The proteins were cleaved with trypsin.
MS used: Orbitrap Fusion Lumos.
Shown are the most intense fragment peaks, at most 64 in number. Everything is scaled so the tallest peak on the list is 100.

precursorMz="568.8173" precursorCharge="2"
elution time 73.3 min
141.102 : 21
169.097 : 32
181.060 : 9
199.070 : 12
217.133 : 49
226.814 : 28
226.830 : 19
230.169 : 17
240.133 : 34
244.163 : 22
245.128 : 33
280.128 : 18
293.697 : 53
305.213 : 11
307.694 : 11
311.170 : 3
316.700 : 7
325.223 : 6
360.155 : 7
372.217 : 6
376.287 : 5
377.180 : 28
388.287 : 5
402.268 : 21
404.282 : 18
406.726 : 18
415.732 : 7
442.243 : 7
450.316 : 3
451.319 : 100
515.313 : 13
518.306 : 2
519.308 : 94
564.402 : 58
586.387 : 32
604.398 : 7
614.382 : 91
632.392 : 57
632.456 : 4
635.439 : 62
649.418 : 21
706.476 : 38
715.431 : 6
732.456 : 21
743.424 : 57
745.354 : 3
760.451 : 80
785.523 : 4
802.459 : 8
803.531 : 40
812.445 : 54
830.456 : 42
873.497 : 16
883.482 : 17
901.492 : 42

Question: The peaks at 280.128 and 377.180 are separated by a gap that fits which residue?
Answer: The gap amounts to 97.052; the matching residue is proline (P) at residue mass 97.053.

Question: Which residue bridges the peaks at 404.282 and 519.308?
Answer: Observed difference: 115.026. Matching residue: aspartate (D). Residue mass: 115.027.

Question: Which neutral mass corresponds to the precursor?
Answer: Multiplying (m/z − 1.00728) by 2 gives a neutral mass of 1135.620 Da.

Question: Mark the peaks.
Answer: 280.13 = y2 +FN, 377.18 = y3 +P, 404.28 = b1 +(tmtpro)-V, 519.31 = b2 +D, 632.39 = b3 +L, 760.45 = b4 +Q, 360.16 = y3-NH3, 614.38 = b3-H2O, 743.42 = b4-NH3, 376.29 = a1, 604.40 = a3, 732.46 = a4, 305.21 = tag ion

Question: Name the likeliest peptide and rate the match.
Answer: (tmtpro)-VDLQPFN - 90%